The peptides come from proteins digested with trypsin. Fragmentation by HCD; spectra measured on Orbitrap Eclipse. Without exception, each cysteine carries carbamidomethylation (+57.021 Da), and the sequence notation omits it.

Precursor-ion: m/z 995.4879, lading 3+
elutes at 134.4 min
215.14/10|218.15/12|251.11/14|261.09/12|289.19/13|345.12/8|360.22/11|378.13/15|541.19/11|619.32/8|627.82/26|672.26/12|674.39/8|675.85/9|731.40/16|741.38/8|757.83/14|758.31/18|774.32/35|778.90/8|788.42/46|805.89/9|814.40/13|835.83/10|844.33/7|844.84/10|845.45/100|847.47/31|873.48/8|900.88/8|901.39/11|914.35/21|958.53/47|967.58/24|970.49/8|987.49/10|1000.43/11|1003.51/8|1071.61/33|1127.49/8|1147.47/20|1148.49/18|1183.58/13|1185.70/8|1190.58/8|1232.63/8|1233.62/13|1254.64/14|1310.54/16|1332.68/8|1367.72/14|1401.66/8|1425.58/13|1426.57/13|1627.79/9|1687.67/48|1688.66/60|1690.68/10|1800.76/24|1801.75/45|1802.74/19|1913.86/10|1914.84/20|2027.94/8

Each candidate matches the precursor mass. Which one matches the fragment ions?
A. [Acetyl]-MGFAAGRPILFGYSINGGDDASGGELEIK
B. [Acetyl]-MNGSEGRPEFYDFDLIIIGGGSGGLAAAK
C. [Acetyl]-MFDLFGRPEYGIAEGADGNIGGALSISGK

Answer: B, [Acetyl]-MNGSEGRPEFYDFDLIIIGGGSGGLAAAK.

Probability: 0.99
Matched peaks:
y2+ 218.15
y3+ 289.19
b3+ 345.12
y4+ 360.22
internal DFD 378.13
internal YDFD 541.19
y8+ 674.39
y9+ 731.40
b7+ 774.32
y10+ 788.42
b14-NH3++ 835.83
b14++ 844.33
b14++ isotope 844.84
y11+ 845.45
b15++ 900.88
b15++ isotope 901.39
y12+ 958.53
y13+ 1071.61
b10+ 1147.47
b11+ 1310.54
b12+ 1425.58
b12+ isotope 1426.57
b14+ 1687.67
b14+ isotope 1688.66
b15+ 1800.76
b15+ isotope 1801.75
b16+ 1913.86